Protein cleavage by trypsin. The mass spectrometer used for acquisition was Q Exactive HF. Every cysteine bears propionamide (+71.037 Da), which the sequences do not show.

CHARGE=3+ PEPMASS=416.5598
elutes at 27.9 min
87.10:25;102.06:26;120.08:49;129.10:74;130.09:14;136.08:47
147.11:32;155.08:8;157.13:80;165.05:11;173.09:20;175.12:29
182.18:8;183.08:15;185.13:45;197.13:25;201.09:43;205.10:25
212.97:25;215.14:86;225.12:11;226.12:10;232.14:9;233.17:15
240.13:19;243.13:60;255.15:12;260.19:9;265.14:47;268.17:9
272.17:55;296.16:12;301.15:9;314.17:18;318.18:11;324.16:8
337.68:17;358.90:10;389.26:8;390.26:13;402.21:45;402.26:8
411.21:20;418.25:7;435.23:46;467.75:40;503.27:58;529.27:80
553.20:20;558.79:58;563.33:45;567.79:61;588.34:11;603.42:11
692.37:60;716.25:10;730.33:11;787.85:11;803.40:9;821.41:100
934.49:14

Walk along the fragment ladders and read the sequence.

Precursor m/z = 416.5598, charge = 3+, neutral mass = 1246.658 Da.

y fragments, read from the C-terminus, starting with one water and one proton (19.018):
y1 175.12: +156.10 = R
y2 272.17: +97.05 = P
y3 435.23: +163.06 = Y
y4 563.33: +128.10 = K
y5 692.37: +129.04 = E
y6 821.41: +129.04 = E
y7 934.49: +113.08 = L/I
The gap from the last y ion to the whole peptide (MH+) is 313.17, which corresponds to an unresolved gap

From the N-terminus, the b series, with one proton (1.007) as its origin:
b2 243.13: +242.12 = possibly E + L/I, or K + N (order not shown)
b3 314.17: +71.04 = A

Putting the steps together: [242.12 Da]ALEEKYPR. This is not a full sequence. Each L may be isoleucine.

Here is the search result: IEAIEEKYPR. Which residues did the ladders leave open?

Gap 242.12 -> IE (242.127)
Peptide mass: 1246.656 Da (calculated).

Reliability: very high, 99%
Peaks accounted for:
m/z 102.06: immonium E
m/z 136.08: immonium Y
m/z 157.13: int AI-CO
m/z 173.09: int EA-CO
m/z 175.12: y1
m/z 183.08: int EA-H2O
m/z 185.13: int AI
m/z 201.09: int EA
m/z 215.14: a2
m/z 225.12: b2-H2O
m/z 243.13: b2
m/z 255.15: y2-NH3
m/z 272.17: y2
m/z 296.16: b3-H2O
m/z 314.17: b3
m/z 337.68: y5-H2O++
m/z 402.21: y6-H2O++
m/z 411.21: y6++
m/z 435.23: y3
m/z 467.75: y7++
m/z 503.27: y8++
m/z 558.79: y9-H2O++
m/z 563.33: y4
m/z 567.79: y9++
m/z 692.37: y5
m/z 803.40: y6-H2O
m/z 821.41: y6
m/z 934.49: y7